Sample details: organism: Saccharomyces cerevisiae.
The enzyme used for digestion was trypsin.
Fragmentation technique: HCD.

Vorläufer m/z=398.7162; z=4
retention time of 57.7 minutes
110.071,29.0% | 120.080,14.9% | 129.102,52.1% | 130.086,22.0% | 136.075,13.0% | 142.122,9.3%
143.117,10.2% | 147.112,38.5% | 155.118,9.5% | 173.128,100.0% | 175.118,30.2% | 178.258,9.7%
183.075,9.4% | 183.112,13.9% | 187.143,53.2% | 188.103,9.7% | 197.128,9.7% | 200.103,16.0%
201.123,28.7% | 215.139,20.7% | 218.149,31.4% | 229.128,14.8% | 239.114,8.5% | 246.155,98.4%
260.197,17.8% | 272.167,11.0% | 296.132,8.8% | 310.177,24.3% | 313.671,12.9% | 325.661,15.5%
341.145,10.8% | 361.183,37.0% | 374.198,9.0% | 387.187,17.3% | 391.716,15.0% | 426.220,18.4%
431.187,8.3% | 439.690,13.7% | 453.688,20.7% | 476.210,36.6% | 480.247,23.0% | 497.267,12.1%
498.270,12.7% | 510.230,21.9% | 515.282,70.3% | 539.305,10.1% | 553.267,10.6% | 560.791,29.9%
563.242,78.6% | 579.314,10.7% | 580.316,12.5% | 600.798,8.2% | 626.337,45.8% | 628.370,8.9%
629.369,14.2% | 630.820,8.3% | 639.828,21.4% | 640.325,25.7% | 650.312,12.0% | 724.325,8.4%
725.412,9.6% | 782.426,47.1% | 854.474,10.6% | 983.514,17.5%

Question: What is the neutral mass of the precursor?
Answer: 1590.836 Da, the result of (m/z minus 1.00728) times 4.

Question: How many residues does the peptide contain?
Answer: Residues: 14.

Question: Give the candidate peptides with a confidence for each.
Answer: ITVGTHEENTHLIK
Chance of being right: 99%

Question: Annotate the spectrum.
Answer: 110.071 (Imm-H), 129.102 (y1-H2O), 130.086 (y1-NH3), 147.112 (y1), 187.143 (y3(2+)), 197.128 (b2-H2O), 215.139 (b2), 260.197 (y2), 374.198 (y9(3+)), 560.791 (y9(2+)), 630.820 (y11-H2O(2+)), 639.828 (y11(2+)), 640.325 (y11(2+) M+1), 854.474 (y7), 983.514 (y8)